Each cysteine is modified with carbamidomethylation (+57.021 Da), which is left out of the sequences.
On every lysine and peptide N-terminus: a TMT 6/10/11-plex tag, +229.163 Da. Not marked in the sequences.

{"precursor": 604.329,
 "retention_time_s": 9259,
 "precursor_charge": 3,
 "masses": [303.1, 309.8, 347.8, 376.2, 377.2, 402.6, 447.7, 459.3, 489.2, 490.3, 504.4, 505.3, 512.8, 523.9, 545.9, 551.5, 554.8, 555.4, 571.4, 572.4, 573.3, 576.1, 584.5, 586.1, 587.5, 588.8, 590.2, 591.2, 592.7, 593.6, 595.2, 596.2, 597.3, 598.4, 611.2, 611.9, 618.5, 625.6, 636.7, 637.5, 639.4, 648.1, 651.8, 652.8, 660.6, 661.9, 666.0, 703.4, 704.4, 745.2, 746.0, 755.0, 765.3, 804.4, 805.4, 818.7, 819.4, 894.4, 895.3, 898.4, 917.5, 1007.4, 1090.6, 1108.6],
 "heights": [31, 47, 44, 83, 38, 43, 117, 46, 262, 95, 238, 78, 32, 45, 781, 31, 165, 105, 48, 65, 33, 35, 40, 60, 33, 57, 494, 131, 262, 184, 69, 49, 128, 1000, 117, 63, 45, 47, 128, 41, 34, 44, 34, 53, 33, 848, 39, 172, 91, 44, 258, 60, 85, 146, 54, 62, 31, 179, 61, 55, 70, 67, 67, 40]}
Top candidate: GFYPAEITLTWQR (confidence 0.99)
Mods: only the fixed ones | Formula: C83[13C]4H128N19[15N]O22 | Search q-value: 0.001 | Observed mass: 1809.965 Da | Termini: one end was not made by the enzyme | Residues whose order the peaks leave open: G1-Y3, P4-A5, Q12-R13
Labelled peaks: y2 at 303.1, y6^2+ at 402.6, b6^2+ at 447.7, y7^2+ at 459.3, y3 at 489.2, y3 M+1 at 490.3, b7^2+ at 504.4, y8^2+ at 523.9, b8-H2O^2+ at 545.9, b8^2+ at 554.8, y4 at 590.2, y4 M+1 at 591.2, b3 at 597.3, p-H2O^3+ at 598.4, b9^2+ at 611.2, b10^2+ at 661.9, y5 at 703.4, y5 M+1 at 704.4, b11-H2O^2+ at 746.0, b5 at 765.3, y6 at 804.4, y6 M+1 at 805.4, b6 at 894.4, b6 M+1 at 895.3, y7 at 917.5, b7 at 1007.4, b8 at 1108.6

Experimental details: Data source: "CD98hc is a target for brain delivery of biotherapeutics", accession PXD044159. The biological source of the sample is Homo sapiens. The proteins underwent trypsin digestion. MS/MS on Orbitrap Fusion, fragmentation by CID. Fragments were measured at unit resolution, so match them within 0.5 m/z.